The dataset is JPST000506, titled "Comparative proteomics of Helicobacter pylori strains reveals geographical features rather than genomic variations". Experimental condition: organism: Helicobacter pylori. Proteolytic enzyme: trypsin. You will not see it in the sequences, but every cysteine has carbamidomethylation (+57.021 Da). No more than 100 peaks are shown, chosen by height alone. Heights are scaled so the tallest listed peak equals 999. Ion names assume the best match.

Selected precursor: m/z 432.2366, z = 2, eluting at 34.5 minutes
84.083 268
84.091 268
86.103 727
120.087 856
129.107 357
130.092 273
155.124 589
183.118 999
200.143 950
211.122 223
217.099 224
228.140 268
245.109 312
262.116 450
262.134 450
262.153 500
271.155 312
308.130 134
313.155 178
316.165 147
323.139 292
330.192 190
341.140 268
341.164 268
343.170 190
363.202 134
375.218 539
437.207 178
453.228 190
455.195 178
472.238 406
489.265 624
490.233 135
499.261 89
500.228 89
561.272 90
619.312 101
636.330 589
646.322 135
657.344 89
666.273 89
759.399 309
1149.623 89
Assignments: 262.134 [y2 +DK] | 489.265 [y4 +NL] | 636.330 [y5 +F] | 228.140 [b2 +NL] | 375.218 [b3 +F] | 245.109 [y2-NH3] | 472.238 [y4-NH3] | 619.312 [y5-NH3] | 200.143 [a2] | 490.233 [FNLD internal] | 84.083 [imm(K-NH3)]
Suggested sequence: NLFNLDK, probability 0.98
Formula: C39H62N10O12; Calculated mass: 862.4549 Da; Mass error: +4.4 ppm; Explained intensity: 34%